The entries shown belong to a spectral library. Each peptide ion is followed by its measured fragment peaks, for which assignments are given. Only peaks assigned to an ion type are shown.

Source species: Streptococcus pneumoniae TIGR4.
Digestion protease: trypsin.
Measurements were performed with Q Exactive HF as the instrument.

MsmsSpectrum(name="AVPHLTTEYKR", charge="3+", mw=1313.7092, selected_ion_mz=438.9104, mz_values=np.array([110.072,143.118,136.076,910.503,797.417,175.118,524.277,382.212,466.278,696.364,233.643,349.857,595.318,515.274,399.214]), intensity_values=np.array([100,81,45,41,39,29,19,18,16,14,10,10,9,9,6]), assignment=["imm. H","a2","imm. Y","y7","y6","y1","y8(2+)","y9(3+)","y3","y5","y3(2+)","y8(3+)","y4","y8-H2O(2+)","y6(2+)"])
Probability correct: 0.99

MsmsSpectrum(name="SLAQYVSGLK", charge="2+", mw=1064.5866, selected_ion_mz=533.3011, mz_values=np.array([173.128,201.124,404.250,865.471,666.375,200.102,503.315,147.113,363.167,129.102]), intensity_values=np.array([100,27,14,14,13,13,12,11,7,7]), assignment=["a2","b2","y4","y8","y6","int. AQ","y5","y1","int. AQY","y1-H2O"])
Probability correct: 0.99

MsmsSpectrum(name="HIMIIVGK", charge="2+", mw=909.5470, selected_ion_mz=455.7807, mz_values=np.array([110.071,223.155,129.103,204.134,495.281,251.150,86.097,186.125,72.081,84.082,303.207,147.114,382.188,245.133,364.178,130.086]), intensity_values=np.array([100,89,62,60,51,50,43,43,39,37,32,30,28,27,21,18]), assignment=["imm. H","a2","y1-H2O","y2","b4","b2","imm. L/I","y2-H2O","imm. V","imm. K-NH3","y3","y1","b3","int. IM","b3-H2O","y1-NH3"])
Probability correct: 0.99

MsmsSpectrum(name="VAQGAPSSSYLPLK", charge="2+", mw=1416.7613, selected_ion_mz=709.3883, mz_values=np.array([991.552,357.249,257.123,101.071,1119.589,470.333,299.168,147.112,143.117,186.086,807.452,200.102,635.303,171.112,211.144,339.163,183.149,522.217,356.188,260.198]), intensity_values=np.array([100,91,45,34,28,28,25,24,21,20,19,19,16,15,14,13,12,10,9,9]), assignment=["y9","y3","int. AQG","imm. Q","y11","y4","b3","y1","a2","int. QG","y7","int. AQ","int. PSSSYL","b2","int. LP","b4-NH3","int. LP-CO","int. PSSSY","b4","y2"])
Probability correct: 0.99

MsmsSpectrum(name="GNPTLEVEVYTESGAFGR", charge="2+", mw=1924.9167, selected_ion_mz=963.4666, mz_values=np.array([1215.569,987.452,1086.518,1314.640,181.098,824.391,594.298,441.235,352.163,171.112,199.108,595.281,1556.737,294.181,466.230,353.151,723.340,507.263,1197.549,312.193,612.303,243.133,370.177,172.071,1425.671,252.097,465.242,379.209,577.264,175.120,1657.795,215.139,187.144]), intensity_values=np.array([100,87,75,68,53,48,45,43,34,30,29,26,25,23,22,20,19,16,16,15,14,12,11,11,10,9,9,8,8,8,7,7,6]), assignment=["y11","y9","y10","y12","int. PT-H2O","y8","y6","int. PTLE","b4-H2O","int. PT-CO","int. PT","b6-NH3","y14","int. PTL-H2O","b5-NH3","b4-NH3","y7","y5","y11-H2O","int. PTL","b6","int. LE","b4","b2","y13-H2O","b3-NH3","b5-H2O","y3","y6-NH3","y1","y15","int. TL","int. TL-CO"])
Probability correct: 0.99